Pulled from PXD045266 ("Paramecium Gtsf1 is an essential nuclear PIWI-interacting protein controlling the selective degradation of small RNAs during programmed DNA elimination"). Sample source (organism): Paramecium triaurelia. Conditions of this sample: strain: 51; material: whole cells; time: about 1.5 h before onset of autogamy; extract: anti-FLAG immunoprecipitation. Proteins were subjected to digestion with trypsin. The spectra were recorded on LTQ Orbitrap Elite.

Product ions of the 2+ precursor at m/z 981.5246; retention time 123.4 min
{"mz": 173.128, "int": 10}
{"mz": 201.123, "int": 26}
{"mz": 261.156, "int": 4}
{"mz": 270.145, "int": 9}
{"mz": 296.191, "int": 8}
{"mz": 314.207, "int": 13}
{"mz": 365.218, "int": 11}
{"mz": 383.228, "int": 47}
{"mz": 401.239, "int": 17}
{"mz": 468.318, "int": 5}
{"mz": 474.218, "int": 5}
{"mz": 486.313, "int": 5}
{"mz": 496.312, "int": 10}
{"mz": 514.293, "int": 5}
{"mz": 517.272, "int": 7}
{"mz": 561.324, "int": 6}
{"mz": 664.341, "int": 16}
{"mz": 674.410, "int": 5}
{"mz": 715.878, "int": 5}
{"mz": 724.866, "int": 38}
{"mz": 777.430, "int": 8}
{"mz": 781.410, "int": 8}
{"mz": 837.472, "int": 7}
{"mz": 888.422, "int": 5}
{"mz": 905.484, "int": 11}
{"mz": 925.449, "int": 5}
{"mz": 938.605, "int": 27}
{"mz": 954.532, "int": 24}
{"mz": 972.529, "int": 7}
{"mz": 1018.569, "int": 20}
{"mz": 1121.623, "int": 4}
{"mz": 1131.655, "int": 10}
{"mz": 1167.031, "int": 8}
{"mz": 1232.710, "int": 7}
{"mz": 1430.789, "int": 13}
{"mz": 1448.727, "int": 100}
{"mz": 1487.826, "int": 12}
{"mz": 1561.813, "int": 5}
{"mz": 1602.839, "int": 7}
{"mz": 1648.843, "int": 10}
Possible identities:
1. SLISLPDDNGLYLTALEK, probability 90%
Molecular formula: C88H144N20O30
Share of listed intensity explained: 57%
Bonds covered: 8 of 17
Precursor neutral mass: 1961.035 Da
Order not shown by the fragments: S1-L2, P6-D8, N9-L11, T14-K18
Identified fragments:
{"mz": 173.128, "int": 10} [a2]
{"mz": 201.123, "int": 26} [b2]
{"mz": 261.156, "int": 4} [n/a]
{"mz": 270.145, "int": 9} [n/a]
{"mz": 296.191, "int": 8} [n/a]
{"mz": 314.207, "int": 13} [b3]
{"mz": 365.218, "int": 11} [n/a]
{"mz": 383.228, "int": 47} [b4-H2O]
{"mz": 401.239, "int": 17} [b4]
{"mz": 468.318, "int": 5} [n/a]
{"mz": 474.218, "int": 5} [n/a]
{"mz": 486.313, "int": 5} [n/a]
{"mz": 496.312, "int": 10} [b5-H2O]
{"mz": 514.293, "int": 5} [n/a]
{"mz": 517.272, "int": 7} [n/a]
{"mz": 561.324, "int": 6} [y5]
{"mz": 664.341, "int": 16} [n/a]
{"mz": 674.410, "int": 5} [y6]
{"mz": 715.878, "int": 5} [n/a]
{"mz": 724.866, "int": 38} [y13++]
{"mz": 777.430, "int": 8} [n/a]
{"mz": 781.410, "int": 8} [y14++]
{"mz": 837.472, "int": 7} [y7]
{"mz": 888.422, "int": 5} [n/a]
{"mz": 905.484, "int": 11} [n/a]
{"mz": 925.449, "int": 5} [n/a]
{"mz": 938.605, "int": 27} [n/a]
{"mz": 954.532, "int": 24} [n/a]
{"mz": 972.529, "int": 7} [parent-H2O++]
{"mz": 1018.569, "int": 20} [n/a]
{"mz": 1121.623, "int": 4} [y10]
{"mz": 1131.655, "int": 10} [n/a]
{"mz": 1167.031, "int": 8} [n/a]
{"mz": 1232.710, "int": 7} [n/a]
{"mz": 1430.789, "int": 13} [n/a]
{"mz": 1448.727, "int": 100} [y13]
{"mz": 1487.826, "int": 12} [n/a]
{"mz": 1561.813, "int": 5} [y14]
{"mz": 1602.839, "int": 7} [n/a]
{"mz": 1648.843, "int": 10} [y15]